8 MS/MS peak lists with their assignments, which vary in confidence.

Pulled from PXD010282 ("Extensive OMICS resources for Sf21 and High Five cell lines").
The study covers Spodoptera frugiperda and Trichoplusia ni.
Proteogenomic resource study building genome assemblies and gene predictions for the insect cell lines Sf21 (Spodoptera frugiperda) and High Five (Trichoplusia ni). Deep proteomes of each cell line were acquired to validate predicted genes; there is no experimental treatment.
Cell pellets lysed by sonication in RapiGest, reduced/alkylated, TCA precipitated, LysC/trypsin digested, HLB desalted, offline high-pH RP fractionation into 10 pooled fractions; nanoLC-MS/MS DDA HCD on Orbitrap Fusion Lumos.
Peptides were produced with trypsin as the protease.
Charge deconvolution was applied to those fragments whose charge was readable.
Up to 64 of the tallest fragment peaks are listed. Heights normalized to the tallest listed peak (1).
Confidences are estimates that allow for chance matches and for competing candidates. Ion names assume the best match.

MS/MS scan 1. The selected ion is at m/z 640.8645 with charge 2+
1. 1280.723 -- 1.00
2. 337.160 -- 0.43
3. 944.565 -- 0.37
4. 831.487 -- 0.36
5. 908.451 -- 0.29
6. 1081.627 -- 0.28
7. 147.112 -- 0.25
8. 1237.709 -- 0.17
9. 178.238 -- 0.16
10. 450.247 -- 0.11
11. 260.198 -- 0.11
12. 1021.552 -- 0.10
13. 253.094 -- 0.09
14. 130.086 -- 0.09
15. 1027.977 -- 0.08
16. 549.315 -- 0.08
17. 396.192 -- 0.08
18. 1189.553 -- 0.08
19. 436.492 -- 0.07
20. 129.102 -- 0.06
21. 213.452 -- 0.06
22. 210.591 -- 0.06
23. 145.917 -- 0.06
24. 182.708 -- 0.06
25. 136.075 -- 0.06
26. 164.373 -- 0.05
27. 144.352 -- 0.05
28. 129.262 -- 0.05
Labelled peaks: y1-H2O 129.102, y1-NH3 130.086, y1 147.112, y2 260.198, b3 337.160, b4 450.247, b5 549.315, y7 831.487, b8 908.451, y8 944.565, y9 1081.627, parent 1280.723
Putative IDs:
1. [Carbamyl]-GVHLVTEEILK: 0.85
2. none of these: 0.15
Bonds covered: 7 of 10

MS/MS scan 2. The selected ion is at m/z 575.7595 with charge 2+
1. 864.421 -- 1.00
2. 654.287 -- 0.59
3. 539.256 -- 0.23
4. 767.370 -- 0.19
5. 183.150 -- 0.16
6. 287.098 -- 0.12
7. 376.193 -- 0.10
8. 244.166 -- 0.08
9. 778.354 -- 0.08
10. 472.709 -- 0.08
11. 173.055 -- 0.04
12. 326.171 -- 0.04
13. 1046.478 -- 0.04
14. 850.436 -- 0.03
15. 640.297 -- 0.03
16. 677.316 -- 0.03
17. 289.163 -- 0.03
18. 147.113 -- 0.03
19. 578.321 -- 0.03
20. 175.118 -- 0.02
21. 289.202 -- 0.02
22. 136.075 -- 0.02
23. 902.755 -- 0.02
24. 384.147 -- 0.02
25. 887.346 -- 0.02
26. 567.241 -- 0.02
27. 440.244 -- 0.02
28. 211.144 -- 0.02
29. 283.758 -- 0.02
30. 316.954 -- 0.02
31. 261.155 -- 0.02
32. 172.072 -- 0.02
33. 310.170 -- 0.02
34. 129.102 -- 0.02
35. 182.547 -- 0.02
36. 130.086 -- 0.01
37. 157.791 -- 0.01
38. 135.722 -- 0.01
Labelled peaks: Imm-Y 136.075, internal-GN 172.072, b2 173.055, y1 175.118, internal-PI-CO 183.150, internal-PI 211.144, b3 287.098, y3 289.163, internal-PID 326.171, y4 376.193, b4 384.147, y5 539.256, parent-NH3++ 567.241, y6 654.287, y7 767.370, y8 864.421
Putative IDs:
1. N[Deamidated]GNPIDYSGGR: 0.95
Bonds covered: 8 of 10

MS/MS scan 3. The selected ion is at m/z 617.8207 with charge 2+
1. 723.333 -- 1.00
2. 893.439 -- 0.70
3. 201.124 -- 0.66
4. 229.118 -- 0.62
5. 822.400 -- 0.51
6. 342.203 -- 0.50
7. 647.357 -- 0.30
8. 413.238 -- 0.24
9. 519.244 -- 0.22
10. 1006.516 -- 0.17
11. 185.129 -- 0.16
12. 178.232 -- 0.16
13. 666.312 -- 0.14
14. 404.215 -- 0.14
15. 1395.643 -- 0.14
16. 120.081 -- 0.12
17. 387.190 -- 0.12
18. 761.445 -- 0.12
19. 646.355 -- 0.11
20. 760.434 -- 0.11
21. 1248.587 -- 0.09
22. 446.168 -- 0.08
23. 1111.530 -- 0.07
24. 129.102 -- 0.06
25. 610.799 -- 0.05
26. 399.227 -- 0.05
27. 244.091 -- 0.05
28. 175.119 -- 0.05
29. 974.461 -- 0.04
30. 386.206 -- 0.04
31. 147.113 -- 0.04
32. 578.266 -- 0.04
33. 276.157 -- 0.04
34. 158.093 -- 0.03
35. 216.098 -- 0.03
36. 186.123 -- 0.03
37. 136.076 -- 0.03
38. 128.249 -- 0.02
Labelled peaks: Imm-F 120.081, y1-H2O 129.102, y1 147.113, internal-IA 185.129, a2 201.124, internal-N[Deamidated]Q-CO 216.098, b2 229.118, internal-N[Deamidated]Q 244.091, y2 276.157, b3 342.203, y3-H2O 386.206, y3-NH3 387.190, y3 404.215, b4 413.238, y4 519.244, y5 666.312, y6 723.333, y7 822.400, y8 893.439, y9 1006.516
Putative IDs:
1. DIIAVGFN[Deamidated]QEK: 0.99
Bonds covered: 9 of 10

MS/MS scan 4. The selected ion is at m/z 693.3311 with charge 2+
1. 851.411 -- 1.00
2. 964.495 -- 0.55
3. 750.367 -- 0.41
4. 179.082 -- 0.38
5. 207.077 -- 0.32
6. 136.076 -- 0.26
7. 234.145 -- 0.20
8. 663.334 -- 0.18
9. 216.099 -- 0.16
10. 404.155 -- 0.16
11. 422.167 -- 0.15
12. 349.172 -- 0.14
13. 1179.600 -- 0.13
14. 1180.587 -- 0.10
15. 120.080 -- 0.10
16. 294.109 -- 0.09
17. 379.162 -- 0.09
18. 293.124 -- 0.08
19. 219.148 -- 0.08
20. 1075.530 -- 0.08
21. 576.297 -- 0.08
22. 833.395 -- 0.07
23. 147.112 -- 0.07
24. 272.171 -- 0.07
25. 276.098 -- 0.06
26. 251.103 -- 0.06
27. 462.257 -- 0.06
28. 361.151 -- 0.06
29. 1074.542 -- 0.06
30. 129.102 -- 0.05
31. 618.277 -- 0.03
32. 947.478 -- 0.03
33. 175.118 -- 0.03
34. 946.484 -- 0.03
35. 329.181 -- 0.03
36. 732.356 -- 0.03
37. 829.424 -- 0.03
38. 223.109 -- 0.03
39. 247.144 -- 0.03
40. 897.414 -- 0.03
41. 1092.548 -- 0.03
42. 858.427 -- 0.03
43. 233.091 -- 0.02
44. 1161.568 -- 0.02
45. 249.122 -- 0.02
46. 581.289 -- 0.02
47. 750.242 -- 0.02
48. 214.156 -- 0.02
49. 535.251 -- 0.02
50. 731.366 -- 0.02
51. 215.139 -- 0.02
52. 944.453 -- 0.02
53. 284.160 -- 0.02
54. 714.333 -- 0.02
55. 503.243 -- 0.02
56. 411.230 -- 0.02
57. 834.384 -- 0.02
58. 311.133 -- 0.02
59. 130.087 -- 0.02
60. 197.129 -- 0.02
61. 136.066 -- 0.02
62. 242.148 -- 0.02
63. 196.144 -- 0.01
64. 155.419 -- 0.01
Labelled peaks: y1-H2O 129.102, y1-NH3 130.087, Imm-Y 136.076, y1 147.112, a1 179.082, internal-LT-H2O 197.129, b1 207.077, internal-QL-CO 214.156, internal-LT 215.139, internal-SQ 216.099, y2 234.145, internal-QL 242.148, b2-H2O 276.098, b2 294.109, internal-SQL 329.181, y3 349.172, b3-H2O 404.155, b3 422.167, y4 462.257, b4 535.251, y5 576.297, y11-H2O++ 581.289, y6 663.334, y7-H2O 732.356, y7 750.367, y8-H2O 833.395, y8-NH3 834.384, y8 851.411, y9-H2O 946.484, y9-NH3 947.478, y9 964.495, y10-H2O 1074.542, y10-NH3 1075.530, y10 1092.548, y11-H2O 1161.568
Putative IDs:
1. [Carbamyl]-YSQLTSSNLDSK: 0.85
2. none of these: 0.15
Bonds covered: 11 of 11

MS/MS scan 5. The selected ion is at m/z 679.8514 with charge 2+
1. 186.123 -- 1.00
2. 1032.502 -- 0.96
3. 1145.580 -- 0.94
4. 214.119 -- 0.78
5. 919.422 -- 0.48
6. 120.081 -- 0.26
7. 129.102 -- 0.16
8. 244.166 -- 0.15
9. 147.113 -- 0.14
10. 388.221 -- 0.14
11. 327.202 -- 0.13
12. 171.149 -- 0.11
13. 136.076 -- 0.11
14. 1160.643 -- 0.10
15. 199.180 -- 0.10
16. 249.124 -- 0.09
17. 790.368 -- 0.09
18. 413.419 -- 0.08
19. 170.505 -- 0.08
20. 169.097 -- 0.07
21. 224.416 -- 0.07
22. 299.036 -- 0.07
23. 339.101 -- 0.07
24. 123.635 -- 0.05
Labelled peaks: y1-H2O 129.102, y1 147.113, a2 186.123, b2 214.119, y2 244.166, b3 327.202, y4 388.221, y7 790.368, y8 919.422, y9 1032.502, y10 1145.580
Putative IDs:
1. NVILEQ[Deamidated]SWGSPK: 0.95
Bonds covered: 7 of 11

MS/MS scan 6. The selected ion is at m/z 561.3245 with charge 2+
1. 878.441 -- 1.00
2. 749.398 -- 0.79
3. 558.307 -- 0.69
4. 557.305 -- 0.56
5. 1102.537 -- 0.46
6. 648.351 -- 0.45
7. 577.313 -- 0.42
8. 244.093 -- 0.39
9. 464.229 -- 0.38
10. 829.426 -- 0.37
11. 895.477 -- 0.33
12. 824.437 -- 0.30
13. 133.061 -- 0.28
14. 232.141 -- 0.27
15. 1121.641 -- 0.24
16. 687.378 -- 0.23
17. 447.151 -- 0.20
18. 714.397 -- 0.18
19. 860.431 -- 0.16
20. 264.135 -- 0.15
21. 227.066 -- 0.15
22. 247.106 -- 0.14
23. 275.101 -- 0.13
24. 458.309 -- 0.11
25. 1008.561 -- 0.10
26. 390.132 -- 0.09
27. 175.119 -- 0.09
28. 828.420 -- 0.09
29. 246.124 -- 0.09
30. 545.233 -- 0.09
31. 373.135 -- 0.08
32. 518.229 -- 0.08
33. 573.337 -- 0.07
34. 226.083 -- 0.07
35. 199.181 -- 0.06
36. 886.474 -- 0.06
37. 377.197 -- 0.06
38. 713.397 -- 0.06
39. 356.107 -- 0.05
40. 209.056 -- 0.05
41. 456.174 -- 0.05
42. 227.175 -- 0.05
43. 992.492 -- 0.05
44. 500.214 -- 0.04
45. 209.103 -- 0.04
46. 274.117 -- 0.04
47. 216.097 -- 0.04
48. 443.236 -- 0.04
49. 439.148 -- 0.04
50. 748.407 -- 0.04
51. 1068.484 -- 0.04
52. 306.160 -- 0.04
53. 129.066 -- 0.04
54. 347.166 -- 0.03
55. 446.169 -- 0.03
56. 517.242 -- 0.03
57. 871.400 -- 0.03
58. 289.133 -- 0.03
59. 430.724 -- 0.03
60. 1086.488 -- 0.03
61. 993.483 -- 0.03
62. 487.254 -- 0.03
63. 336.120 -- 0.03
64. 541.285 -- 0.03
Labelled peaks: y1 175.119, a2 199.181, b2 227.175, y2 232.141, y4 458.309, y5 573.337, y6 687.378, y7 824.437, y8-NH3 878.441, y8 895.477, y9 1008.561, parent 1121.641
Putative IDs:
1. ILAHNN[Deamidated]LIGR: 0.95
Bonds covered: 8 of 9

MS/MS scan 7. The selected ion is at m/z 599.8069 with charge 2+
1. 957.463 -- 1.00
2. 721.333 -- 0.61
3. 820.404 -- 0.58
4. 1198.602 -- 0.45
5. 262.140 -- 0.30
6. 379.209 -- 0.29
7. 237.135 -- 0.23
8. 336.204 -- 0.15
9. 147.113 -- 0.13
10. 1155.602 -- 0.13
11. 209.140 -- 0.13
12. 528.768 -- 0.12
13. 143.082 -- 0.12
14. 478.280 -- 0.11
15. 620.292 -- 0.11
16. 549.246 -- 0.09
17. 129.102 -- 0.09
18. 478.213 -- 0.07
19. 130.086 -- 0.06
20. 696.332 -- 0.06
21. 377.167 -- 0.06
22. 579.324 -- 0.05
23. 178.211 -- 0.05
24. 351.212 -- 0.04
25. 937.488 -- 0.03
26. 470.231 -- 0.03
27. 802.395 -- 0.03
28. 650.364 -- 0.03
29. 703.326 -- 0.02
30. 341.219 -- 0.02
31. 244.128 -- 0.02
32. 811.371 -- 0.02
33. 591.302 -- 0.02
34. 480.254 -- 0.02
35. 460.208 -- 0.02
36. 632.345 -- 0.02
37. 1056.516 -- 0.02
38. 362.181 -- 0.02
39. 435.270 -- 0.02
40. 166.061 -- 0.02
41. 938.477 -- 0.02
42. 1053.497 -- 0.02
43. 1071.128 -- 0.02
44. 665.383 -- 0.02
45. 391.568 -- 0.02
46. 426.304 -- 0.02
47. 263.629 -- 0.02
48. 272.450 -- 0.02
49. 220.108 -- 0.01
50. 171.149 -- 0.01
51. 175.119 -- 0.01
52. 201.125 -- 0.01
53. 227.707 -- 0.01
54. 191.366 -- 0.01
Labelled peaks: y1-H2O 129.102, y1-NH3 130.086, b1 143.082, y1 147.113, internal-VT 201.125, internal-VH-CO 209.140, internal-VH 237.135, y2-H2O 244.128, y2 262.140, internal-VHV 336.204, a3 351.212, y3 377.167, b3 379.209, y4-H2O 460.208, y9-H2O++ 470.231, y4 478.213, b4 478.280, y10++ 528.768, y5 549.246, b5 579.324, parent-NH3++ 591.302, y6 620.292, b6-H2O 632.345, b6 650.364, y7-H2O 703.326, y7 721.333, y8-H2O 802.395, y8 820.404, b9 937.488, y9 957.463, y10 1056.516, parent 1198.602
Putative IDs:
1. [Carbamyl]-VVHVTAATDDK: 0.90
Bonds covered: 10 of 10

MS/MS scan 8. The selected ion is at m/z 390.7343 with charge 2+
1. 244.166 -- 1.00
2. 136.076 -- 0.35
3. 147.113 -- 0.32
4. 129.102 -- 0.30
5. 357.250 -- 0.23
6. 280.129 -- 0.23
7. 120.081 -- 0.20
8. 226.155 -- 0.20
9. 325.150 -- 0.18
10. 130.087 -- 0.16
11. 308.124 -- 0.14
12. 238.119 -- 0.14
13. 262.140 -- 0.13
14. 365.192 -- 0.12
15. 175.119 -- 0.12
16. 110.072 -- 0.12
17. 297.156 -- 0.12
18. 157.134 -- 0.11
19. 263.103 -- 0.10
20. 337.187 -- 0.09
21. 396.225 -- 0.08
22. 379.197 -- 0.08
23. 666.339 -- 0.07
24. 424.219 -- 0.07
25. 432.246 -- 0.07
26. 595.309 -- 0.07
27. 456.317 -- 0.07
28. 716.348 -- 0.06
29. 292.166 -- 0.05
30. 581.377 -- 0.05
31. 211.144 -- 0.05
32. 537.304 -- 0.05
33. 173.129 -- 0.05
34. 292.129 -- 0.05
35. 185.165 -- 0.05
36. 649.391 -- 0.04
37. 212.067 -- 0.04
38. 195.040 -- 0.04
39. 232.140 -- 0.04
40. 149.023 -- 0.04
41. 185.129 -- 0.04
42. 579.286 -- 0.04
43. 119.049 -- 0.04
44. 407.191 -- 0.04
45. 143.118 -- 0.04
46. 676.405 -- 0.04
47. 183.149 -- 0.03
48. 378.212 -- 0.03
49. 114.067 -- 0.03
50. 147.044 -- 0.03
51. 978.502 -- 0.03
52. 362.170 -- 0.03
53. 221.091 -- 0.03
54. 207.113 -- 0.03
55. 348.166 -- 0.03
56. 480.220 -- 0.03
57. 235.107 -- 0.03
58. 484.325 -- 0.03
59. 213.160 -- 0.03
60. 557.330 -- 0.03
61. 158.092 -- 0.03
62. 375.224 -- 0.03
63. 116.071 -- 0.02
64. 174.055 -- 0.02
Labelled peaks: y1-H2O 129.102, y1-NH3 130.087, y1 147.113, internal-IP-CO 183.149, internal-IV-CO 185.165, b2-NH3 195.040, internal-IP 211.144, b2 212.067, internal-IV 213.160, y2-H2O 226.155, y2 244.166, a3 297.156, b3-NH3 308.124, b3 325.150, y3 357.250, a4 396.225, b4-NH3 407.191, b4 424.219, y4 456.317, b5 537.304, y6-NH3 649.391
Putative IDs:
1. NN[Ammonia-loss]IVIPK: 0.65
2. N[Ammonia-loss]NIVIPK: 0.10
3. none of these: 0.25